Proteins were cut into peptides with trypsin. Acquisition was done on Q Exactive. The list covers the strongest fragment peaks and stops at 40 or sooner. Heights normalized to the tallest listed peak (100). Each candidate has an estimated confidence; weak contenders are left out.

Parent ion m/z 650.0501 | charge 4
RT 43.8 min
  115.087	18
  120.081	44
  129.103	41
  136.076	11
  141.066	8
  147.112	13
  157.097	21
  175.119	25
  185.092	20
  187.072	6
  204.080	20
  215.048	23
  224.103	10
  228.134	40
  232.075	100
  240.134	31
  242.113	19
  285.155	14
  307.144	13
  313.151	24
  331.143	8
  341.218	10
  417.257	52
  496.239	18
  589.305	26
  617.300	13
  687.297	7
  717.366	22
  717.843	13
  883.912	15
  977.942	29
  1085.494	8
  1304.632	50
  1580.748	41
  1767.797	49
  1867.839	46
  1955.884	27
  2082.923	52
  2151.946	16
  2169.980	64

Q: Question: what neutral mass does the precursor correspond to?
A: 2596.171 Da, where the mass equals 4 times (m/z − 1.00728).

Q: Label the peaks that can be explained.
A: 175.119 y1; 417.257 y3; 589.305 y5; 496.239 y8++; 617.300 y10++; 1304.632 y11; 1580.748 y13; 883.912 y15++; 1867.839 y16; 977.942 y17++; 2169.980 y20; 1085.494 y20++; 232.075 b2; 331.143 b3; 687.297 y6-NH3; 2151.946 y20-H2O; 204.080 a2; 157.097 internal-PS-CO; 185.092 internal-PS; 187.072 internal-GE; 224.103 internal-PSG-H2O; 242.113 internal-PSG; 313.151 internal-PSGA; 120.081 Imm-F

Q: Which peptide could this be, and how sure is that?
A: AC[+57.0215]VPSGASTGEFEALEMRDGDKNR
Confidence in the match: secure